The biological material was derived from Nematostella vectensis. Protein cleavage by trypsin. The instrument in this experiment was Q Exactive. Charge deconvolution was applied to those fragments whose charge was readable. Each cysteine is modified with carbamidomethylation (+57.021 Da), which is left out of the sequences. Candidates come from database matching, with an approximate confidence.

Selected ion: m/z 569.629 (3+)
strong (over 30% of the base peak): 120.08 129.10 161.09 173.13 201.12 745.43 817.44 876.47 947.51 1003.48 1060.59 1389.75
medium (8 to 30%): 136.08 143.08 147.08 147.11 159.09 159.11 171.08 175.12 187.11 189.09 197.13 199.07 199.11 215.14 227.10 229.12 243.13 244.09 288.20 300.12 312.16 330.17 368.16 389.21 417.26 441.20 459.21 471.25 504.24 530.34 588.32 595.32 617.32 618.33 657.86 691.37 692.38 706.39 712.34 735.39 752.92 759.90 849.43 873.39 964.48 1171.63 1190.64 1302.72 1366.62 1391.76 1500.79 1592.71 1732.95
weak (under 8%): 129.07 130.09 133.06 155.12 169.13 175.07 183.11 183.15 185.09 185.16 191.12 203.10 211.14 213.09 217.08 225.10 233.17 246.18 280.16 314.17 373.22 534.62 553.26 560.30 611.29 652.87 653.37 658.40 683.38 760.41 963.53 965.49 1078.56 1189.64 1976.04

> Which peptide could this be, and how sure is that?
STESLEIAMSQLNKR (near certain)

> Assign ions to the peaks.
175.12: y1
417.26: y3
530.34: y4
658.40: y5
745.43: y6
373.22: y6(2+)
876.47: y7
947.51: y8
1060.59: y9
1189.64: y10
595.32: y10(2+)
1302.72: y11
1389.75: y12
759.90: y13(2+)
189.09: b2
1171.63: y10-18
1500.79: y13-18
171.08: b2-18
300.12: b3-18
161.09: a2
312.16: ESL-18 internal
314.17: EIA internal
330.17: ESL internal
459.21: ESLE internal

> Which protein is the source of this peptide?
Uncharacterized protein (NEMVEDRAFT_v1g160716, A7RMW0), residues 227 to 241.